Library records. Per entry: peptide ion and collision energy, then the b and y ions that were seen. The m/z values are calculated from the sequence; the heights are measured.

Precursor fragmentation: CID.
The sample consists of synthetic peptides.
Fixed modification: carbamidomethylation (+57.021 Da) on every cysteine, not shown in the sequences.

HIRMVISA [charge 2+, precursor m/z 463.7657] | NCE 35
177.087  160 "y2"
251.150  100 "b2"
269.650  20 "b4++"
290.171  40 "y3"
319.184  300 "b5++"
375.726  850 "b6++"
389.239  40 "y4"
407.251  90 "b3"
419.242  1000 "b7++"
520.280  170 "y5"
538.292  20 "b4"
637.360  280 "b5"
676.381  260 "y6"
750.444  460 "b6"
789.465  150 "y7"
837.476  30 "b7"

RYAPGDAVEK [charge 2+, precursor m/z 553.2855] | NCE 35
276.155  230 "y2"
320.172  30 "b2"
330.659  10 "b6++"
358.185  20 "y7++"
366.177  40 "b7++"
375.224  170 "y3"
391.209  170 "b3"
415.711  20 "b8++"
446.261  810 "y4"
475.235  50 "y9++"
480.233  50 "b9++"
488.262  160 "b4"
545.283  920 "b5"
618.309  60 "y6"
660.310  1000 "b6"
715.362  130 "y7"
731.347  420 "b7"
786.399  40 "y8"
830.416  790 "b8"
949.463  80 "y9"
959.458  600 "b9"

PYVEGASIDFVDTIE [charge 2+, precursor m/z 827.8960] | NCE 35
261.123  154 "b2"
360.192  231 "b3"
362.192  77 "y3"
477.219  538 "y4"
489.234  154 "b4"
546.256  154 "b5"
576.288  384 "y5"
617.293  846 "b6"
704.325  615 "b7"
723.356  462 "y6"
817.409  384 "b8"
838.383  231 "y7"
932.436  615 "b9"
951.467  231 "y8"
1038.499  692 "y9"
1079.504  384 "b10"
1166.558  308 "y11"
1178.573  1000 "b11"
1293.600  231 "b12"
1295.600  308 "y12"
1394.647  462 "b13"

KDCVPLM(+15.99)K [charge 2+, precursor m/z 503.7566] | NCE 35
147.113  45 "y1"
244.129  227 "b2"
294.148  273 "y2"
300.644  45 "b5++"
357.186  91 "b6++"
382.196  91 "y6++"
404.160  136 "b3"
407.232  91 "y3"
430.704  227 "b7++"
439.709  182 "y7++"
600.281  136 "b5"
603.353  182 "y5"
713.365  318 "b6"
763.384  409 "y6"
860.400  318 "b7"
878.411  1000 "y7"

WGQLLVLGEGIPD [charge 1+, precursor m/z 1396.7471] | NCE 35
697.403  20 "b6"
810.487  50 "b7"
867.509  40 "b8"
996.551  60 "b9"
1053.573  170 "b10"
1166.657  1000 "b11"
1263.710  20 "b12"

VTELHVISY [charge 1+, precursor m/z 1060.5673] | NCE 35
481.266  30 "y4"
580.309  300 "b5"
618.325  80 "y5"
679.377  1000 "b6"
731.409  50 "y6"
792.461  980 "b7"
860.451  20 "y7"
879.493  370 "b8"